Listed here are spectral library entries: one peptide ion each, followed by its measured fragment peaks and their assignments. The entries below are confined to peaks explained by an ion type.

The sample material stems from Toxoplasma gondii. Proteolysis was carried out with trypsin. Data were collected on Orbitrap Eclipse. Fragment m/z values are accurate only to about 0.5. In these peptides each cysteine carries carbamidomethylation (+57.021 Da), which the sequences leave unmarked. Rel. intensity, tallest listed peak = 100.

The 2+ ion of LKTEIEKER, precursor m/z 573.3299
175.21 10 y1
225.15 4 b2-NH3
242.18 21 b2
281.22 2 y4^2
304.18 2 y2
343.24 5 b3
432.29 7 y3
443.85 5 y7-H2O^2
452.90 12 y7^2
472.35 2 b4
508.10 8 y8-H2O^2
517.01 41 y8^2
561.34 12 y4
562.29 3 y4 isotope
564.61 29 parent-H2O^2
674.47 16 y5
675.50 4 y5 isotope
803.52 23 y6
804.53 8 y6 isotope
886.59 12 y7-H2O
904.59 100 y7
905.60 44 y7 isotope
1032.69 3 y8
Estimated confidence: high

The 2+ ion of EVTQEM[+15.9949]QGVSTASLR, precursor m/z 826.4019
175.10 47 y1
201.16 43 a2
288.26 26 y2
375.33 29 y3
446.30 23 y4
547.34 29 y5
634.40 100 y6
635.43 42 y6 isotope
653.01 25 y12-H2O^2
733.48 33 y7
790.52 93 y8
791.56 46 y8 isotope
918.55 75 y9
919.55 54 y9 isotope
1065.65 38 y10
1194.63 31 y11
Estimated confidence: high

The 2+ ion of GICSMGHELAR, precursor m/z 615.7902
86.02 19 immonium L/I
143.14 63 a2
171.12 22 b2
175.12 23 y1
331.18 13 b3
341.80 9 y6^2
359.22 17 y3
407.28 11 y7^2
488.37 21 y4
530.86 100 y9^2
625.43 22 y5
682.41 63 y6
683.36 27 y6 isotope
813.51 35 y7
814.51 15 y7 isotope
900.53 56 y8
901.51 32 y8 isotope
1060.63 65 y9
1061.60 30 y9 isotope
Estimated confidence: high

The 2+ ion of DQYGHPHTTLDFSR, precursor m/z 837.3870
110.08 11 immonium H
175.19 5 y1
244.08 9 b2
409.27 20 y3
524.34 4 y4
537.49 7 y9^2
573.32 31 a5
601.30 30 b5
602.34 10 b5 isotope
634.59 5 y11^2
716.16 14 y12^2
738.53 4 y6
780.22 11 y13^2
807.41 4 a7
828.67 22 parent-H2O^2
839.49 12 y7
840.54 4 y7 isotope
976.61 10 y8
977.68 6 y8 isotope
1055.69 5 y9-H2O
1073.71 100 y9
1074.70 47 y9 isotope
1265.78 7 b11
1267.73 6 y11
Estimated confidence: high

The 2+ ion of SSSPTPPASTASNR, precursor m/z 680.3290
244.11 4 b3-H2O
402.38 5 y8^2
450.89 100 y9^2
460.28 3 b5
548.41 3 y5
549.99 7 y11^2
635.45 5 y6
706.42 2 y7
803.55 17 y8
804.57 4 y8 isotope
883.50 2 y9-NH3
900.55 36 y9
901.52 16 y9 isotope
1001.61 5 y10
1002.57 2 y10 isotope
1098.69 6 y11
1099.69 4 y11 isotope
Estimated confidence: high